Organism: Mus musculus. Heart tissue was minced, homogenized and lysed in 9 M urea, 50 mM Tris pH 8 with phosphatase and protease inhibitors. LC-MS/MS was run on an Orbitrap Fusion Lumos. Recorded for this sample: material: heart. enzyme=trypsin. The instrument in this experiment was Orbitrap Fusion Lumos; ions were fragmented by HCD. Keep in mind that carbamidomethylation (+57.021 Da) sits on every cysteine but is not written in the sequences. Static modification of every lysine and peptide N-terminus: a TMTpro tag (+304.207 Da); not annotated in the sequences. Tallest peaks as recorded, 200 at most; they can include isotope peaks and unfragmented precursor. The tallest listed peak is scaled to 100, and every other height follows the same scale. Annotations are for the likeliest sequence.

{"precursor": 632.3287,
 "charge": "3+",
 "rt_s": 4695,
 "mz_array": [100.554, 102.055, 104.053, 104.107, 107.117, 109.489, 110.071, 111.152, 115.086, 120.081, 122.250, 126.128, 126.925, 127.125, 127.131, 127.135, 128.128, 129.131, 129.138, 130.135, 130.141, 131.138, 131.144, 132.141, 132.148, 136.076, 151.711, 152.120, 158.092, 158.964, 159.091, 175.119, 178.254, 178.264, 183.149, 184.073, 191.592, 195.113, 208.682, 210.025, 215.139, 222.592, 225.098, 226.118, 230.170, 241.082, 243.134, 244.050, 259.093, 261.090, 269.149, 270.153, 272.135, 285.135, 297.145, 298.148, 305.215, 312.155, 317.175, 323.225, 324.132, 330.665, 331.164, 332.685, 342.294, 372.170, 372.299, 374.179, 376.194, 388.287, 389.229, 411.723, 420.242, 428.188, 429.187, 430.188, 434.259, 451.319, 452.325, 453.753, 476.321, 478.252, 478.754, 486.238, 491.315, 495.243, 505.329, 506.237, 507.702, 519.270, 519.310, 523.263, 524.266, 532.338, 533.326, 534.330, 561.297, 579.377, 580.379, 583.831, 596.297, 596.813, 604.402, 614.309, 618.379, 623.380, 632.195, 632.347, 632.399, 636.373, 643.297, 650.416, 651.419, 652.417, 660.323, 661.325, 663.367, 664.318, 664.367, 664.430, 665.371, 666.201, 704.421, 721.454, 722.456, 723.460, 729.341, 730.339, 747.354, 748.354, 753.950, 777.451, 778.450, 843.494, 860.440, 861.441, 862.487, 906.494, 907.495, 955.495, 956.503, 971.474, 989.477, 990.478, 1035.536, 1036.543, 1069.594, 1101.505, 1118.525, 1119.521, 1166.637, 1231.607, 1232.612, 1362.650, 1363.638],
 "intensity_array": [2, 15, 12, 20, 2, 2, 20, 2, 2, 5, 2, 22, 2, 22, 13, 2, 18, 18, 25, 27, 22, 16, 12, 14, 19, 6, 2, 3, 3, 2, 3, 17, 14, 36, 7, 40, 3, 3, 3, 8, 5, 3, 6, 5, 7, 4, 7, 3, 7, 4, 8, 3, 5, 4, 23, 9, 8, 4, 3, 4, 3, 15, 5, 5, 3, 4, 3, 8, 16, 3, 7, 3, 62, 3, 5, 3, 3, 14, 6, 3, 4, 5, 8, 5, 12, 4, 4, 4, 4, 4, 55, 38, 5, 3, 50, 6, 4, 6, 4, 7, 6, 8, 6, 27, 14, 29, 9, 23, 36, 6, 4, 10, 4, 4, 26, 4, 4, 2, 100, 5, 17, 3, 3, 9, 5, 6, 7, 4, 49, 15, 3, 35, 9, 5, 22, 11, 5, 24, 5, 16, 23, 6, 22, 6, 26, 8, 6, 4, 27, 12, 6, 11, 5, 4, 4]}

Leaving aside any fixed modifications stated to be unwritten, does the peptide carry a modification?
No reportable modification.

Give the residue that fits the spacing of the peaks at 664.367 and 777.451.
Subtraction gives 113.084, which matches the residue mass of leucine or isoleucine (L/I) (113.084).

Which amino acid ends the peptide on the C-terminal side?
Arginine (R).

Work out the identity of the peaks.
175.119 (y1), 376.194 (y3), 523.263 (y4), 660.323 (y5), 330.665 (y5^2+), 747.354 (y6), 374.179 (y6^2+), 860.440 (y7), 989.477 (y8), 495.243 (y8^2+), 1118.525 (y9), 1231.607 (y10), 1362.650 (y11), 420.242 (b1), 533.326 (b2), 664.367 (b3), 777.451 (b4), 906.494 (b5), 1035.536 (b6), 158.092 (y1-17), 272.135 (y2-17), 506.237 (y4-17), 643.297 (y5-17), 729.341 (y6-18), 971.474 (y8-18), 486.238 (y8-18^2+), 1101.505 (y9-17), 505.329 (a2), 636.373 (a3), 215.139 (internal IE-28), 225.098 (internal SH), 241.082 (internal EE-18), 243.134 (internal IE), 259.093 (internal EE), 285.135 (internal HF), 372.170 (internal SHF), 102.055 (immonium E), 104.053 (immonium M), 110.071 (immonium H), 120.081 (immonium F), 305.215 (tag ion), 126.128 (tag reporter), 127.125 (tag reporter), 127.131 (tag reporter), 127.135 (tag reporter), 128.128 (tag reporter), 129.131 (tag reporter), 129.138 (tag reporter), 130.135 (tag reporter), 130.141 (tag reporter), 131.138 (tag reporter), 131.144 (tag reporter), 132.141 (tag reporter), 132.148 (tag reporter), 331.164 (y5^2+ iso1), 524.266 (y4 iso1), 534.330 (b2 iso1), 661.325 (y5 iso1), 665.371 (b3 iso1), 730.339 (y6-18 iso1), 748.354 (y6 iso1), 778.450 (b4 iso1), 861.441 (y7 iso1), 907.495 (b5 iso1), 990.478 (y8 iso1), 1036.543 (b6 iso1), 1119.521 (y9 iso1), 1232.612 (y10 iso1)

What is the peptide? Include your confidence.
DIMIEELSHFSNR, high

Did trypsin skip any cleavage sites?
The peptide contains none.

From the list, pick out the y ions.
y1, y3, y4, y5, y6, y7, y8, y9, y10 and y11.